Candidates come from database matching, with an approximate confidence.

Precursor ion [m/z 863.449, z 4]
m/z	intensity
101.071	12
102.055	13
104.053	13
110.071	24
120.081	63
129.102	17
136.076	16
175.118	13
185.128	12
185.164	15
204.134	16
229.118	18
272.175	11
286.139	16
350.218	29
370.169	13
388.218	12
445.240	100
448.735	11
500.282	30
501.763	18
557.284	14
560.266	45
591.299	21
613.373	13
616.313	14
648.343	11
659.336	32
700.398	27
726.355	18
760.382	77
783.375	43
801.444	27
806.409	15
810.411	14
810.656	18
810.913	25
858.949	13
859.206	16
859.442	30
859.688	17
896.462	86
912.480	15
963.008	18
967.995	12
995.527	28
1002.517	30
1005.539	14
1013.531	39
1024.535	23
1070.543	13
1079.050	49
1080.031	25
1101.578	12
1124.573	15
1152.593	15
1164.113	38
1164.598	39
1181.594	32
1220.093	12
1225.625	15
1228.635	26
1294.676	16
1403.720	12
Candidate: VIHDNFGIVEGLMTTVHAITATQ[Deamidated]KTVDGPSGKL, strong
Modifications: deamidation on Q23
Elemental formula: C152H248N40O49S
Monoisotopic mass: 3449.7865 Da
Matched intensity: 55%
Protein: Glyceraldehyde-3-phosphate dehydrogenase (GAPDH, P04406)
Organism: Homo sapiens
Stretches of unproven order: V1-I2, D4-F6, T15-A18, T20-Q23, K24-L33
Annotation: 896.46 b8, 120.08 imm F, 1079.05 y21^2, 783.38 b7, 1013.53 y20^2, 1164.11 y23^2, 1181.59 b11, 350.22 b3, 995.53 b9, 1228.64 y24^2, 810.91 y31^4+2i, 110.07 imm H, 1024.54 b19^2, 591.30 b11^2, 810.66 y31^4+i, 229.12 int VE, 726.36 b6, 963.01 y19^2, 286.14 int VEG, 859.21 precursor-NH3^4, 1294.68 b12, 1225.63 b23^2, 1152.59 b22-NH3^2, 1124.57 b10, 185.16 a2, 810.41 y31^4, 557.28 y11-NH3^2, 102.06 imm E, 104.05 imm M, 858.95 precursor-H2O^4, 1070.54 y21-NH3^2, 1101.58 b21-H2O^2, 1403.72 y14, 968.00 b18^2, 185.13 int AI, 448.74 b8^2

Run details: The sample originates from Homo sapiens. This is a methods study that refines preparation of the anti-K-GG (di-glycine remnant) antibody for routine enrichment and quantification of ubiquitination sites. Triple-SILAC Jurkat cells were left untreated or treated with the proteasome inhibitor MG132 or the deubiquitinase inhibitor PR-619, K-GG enriched and fractionated by basic reversed-phase chromatography. Separate runs titrate the protein input amount and the amount of crosslinked antibody. Conditions of this sample: extract: K-GG peptide immunoprecipitation; dose: 10 mg protein input. The data were collected using HCD fragmentation.